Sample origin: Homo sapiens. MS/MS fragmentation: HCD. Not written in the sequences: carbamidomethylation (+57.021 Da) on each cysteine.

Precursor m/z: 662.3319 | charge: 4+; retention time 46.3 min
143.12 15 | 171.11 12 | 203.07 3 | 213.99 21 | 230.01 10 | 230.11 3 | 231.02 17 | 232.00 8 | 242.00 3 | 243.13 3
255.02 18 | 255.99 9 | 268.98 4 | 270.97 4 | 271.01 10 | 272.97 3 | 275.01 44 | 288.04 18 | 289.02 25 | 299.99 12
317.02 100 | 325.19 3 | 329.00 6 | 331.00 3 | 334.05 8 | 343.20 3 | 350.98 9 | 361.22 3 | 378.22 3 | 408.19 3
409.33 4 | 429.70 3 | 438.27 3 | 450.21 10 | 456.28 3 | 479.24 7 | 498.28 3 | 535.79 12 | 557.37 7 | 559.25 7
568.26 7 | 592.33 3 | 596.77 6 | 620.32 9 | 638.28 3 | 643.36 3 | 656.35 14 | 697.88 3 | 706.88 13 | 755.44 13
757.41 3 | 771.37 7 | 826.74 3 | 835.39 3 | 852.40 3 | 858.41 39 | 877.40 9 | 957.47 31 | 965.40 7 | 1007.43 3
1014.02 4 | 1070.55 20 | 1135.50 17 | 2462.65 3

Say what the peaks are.
y3+ at 361.22 | y4+ at 498.28 | y6+ at 656.35 | y7+ at 771.37 | y8+ at 858.41 | y8++ at 429.70 | y9+ at 957.47 | y9++ at 479.24 | y10+ at 1070.55 | y10++ at 535.79 | y11++ at 592.33 | y14++ at 706.88 | y20++ at 1014.02 | b2+ at 171.11 | b4+ at 325.19 | b7+ at 620.32 | b12+ at 1135.50 | b12++ at 568.26 | y14-H2O++ at 697.88 | b12-H2O++ at 559.25 | a2+ at 143.12 | int. GAT at 230.11 | int. GATL at 343.20

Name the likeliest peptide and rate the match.
VAGPSHAPDTSDVGATLLVSDGTHSVR (almost certain)